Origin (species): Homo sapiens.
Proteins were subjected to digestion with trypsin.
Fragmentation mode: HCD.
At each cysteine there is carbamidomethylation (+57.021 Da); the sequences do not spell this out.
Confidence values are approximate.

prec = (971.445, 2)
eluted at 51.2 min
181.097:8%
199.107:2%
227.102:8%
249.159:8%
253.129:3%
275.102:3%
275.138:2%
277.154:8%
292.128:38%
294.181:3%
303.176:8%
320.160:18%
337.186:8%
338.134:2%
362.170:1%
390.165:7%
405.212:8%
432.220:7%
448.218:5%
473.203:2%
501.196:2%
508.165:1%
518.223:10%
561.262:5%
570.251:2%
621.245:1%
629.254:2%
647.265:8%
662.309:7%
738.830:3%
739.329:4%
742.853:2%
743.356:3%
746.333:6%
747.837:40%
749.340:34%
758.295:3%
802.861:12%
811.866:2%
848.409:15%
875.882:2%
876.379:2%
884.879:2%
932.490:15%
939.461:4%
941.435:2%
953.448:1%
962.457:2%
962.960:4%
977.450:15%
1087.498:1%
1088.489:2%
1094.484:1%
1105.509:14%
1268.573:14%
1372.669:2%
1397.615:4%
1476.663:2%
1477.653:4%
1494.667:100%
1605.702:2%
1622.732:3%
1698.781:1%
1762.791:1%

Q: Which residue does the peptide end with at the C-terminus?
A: R, arginine.

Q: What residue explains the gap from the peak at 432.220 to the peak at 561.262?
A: Gap of 129.042 observed, consistent with residue mass 129.043 for glutamate (E).

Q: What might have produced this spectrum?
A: [Carbamyl]-LYQPEYQEVSTEEQR
Match probability: 99%

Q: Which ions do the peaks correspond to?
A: int. PE-CO at 199.107, int. PE at 227.102, int. YQ at 292.128, y2 at 303.176, b2 at 320.160, int. PEY at 390.165, y3 at 432.220, b3 at 448.218, int. YQPE at 518.223, y4 at 561.262, int. PEYQE at 647.265, y5 at 662.309, y12-H2O²⁺ at 738.830, y12-NH3²⁺ at 739.329, int. PEYQEV at 746.333, y12²⁺ at 747.837, y6 at 749.340, y13-H2O²⁺ at 802.861, y13²⁺ at 811.866, y7 at 848.409, y14-NH3²⁺ at 884.879, y8 at 977.450, y9-H2O at 1087.498, y9-NH3 at 1088.489, b8 at 1094.484, y9 at 1105.509, y10 at 1268.573, y11 at 1397.615, y12-H2O at 1476.663, y12-NH3 at 1477.653, y12 at 1494.667, y13-NH3 at 1605.702, y13 at 1622.732